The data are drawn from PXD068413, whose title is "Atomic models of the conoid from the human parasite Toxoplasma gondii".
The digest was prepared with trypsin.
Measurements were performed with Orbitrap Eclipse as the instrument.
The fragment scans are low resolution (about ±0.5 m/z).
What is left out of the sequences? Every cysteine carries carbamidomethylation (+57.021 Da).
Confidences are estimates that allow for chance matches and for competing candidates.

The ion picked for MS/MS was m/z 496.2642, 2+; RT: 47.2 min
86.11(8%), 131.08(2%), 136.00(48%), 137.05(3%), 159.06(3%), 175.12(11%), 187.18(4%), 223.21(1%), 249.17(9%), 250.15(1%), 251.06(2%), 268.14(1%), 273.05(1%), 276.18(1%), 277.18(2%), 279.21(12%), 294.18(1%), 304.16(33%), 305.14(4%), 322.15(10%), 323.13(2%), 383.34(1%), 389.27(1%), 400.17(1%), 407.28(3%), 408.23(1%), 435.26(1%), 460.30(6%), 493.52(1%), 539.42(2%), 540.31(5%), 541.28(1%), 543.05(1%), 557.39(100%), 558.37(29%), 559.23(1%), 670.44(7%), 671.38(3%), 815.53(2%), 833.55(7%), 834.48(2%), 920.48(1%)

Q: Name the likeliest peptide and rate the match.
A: ASYIPGLDR
Reliability: 99%

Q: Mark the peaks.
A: {"557.39": "y5", "136.00": "Y immonium", "304.16": "b3-H2O", "558.37": "y5 M+1", "279.21": "y5 2+", "175.12": "y1", "322.15": "b3", "86.11": "L/I immonium", "670.44": "y6", "833.55": "y7", "460.30": "y4", "540.31": "y5-NH3", "159.06": "b2", "671.38": "y6 M+1", "407.28": "a4", "131.08": "a2", "539.42": "y5-H2O", "834.48": "y7 M+1", "435.26": "b4", "541.28": "y5-NH3 M+1"}

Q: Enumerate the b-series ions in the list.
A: b2, b3 and b4.

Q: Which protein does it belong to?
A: Uncharacterized protein (TGME49_274120, S8GJQ7), residues 468 to 476.

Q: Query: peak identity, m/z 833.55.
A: What appears at m/z 833.55 is y7, namely the last 7 residues (YIPGLDR), charge 1+.

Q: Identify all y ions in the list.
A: y1, y4, y5, y6 and y7.